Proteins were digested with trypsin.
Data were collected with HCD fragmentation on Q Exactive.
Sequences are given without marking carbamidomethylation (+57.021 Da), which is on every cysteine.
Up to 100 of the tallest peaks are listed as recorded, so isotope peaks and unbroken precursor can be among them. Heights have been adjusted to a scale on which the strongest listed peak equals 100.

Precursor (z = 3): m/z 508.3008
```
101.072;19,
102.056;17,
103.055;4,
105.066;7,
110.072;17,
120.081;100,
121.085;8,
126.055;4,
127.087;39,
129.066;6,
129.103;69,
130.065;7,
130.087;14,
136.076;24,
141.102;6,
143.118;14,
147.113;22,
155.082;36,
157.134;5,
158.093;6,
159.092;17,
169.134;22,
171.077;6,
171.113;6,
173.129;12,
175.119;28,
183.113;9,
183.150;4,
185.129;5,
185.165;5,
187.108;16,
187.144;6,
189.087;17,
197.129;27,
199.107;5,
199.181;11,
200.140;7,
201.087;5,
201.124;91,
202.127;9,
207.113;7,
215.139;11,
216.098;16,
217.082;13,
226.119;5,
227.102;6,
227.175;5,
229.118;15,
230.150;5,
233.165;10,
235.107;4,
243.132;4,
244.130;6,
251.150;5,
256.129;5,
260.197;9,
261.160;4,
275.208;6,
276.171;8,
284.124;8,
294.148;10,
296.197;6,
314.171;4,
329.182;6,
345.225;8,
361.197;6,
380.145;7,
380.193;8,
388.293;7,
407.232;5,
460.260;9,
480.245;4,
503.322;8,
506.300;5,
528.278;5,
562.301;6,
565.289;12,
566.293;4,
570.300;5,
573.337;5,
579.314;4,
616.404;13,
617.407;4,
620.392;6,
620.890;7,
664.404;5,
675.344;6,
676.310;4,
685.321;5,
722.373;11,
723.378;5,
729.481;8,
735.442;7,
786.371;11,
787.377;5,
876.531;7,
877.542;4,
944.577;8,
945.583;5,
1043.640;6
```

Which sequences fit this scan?
#1 GPEPVVSQIIDKLK | 99%

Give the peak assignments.
101.07 -> Q immonium | 102.06 -> E immonium | 127.09 -> a2 | 129.10 -> y1-H2O | 130.09 -> y1-NH3 | 147.11 -> y1 | 155.08 -> b2 | 256.13 -> a3 | 260.20 -> y2 | 284.12 -> b3 | 388.29 -> y3 | 480.25 -> b5 | 503.32 -> y4 | 579.31 -> b6 | 616.40 -> y5 | 617.41 -> y5 M+1 | 620.39 -> y11²⁺ | 620.89 -> y11²⁺ M+1 | 729.48 -> y6 | 944.58 -> y8 | 945.58 -> y8 M+1 | 1043.64 -> y9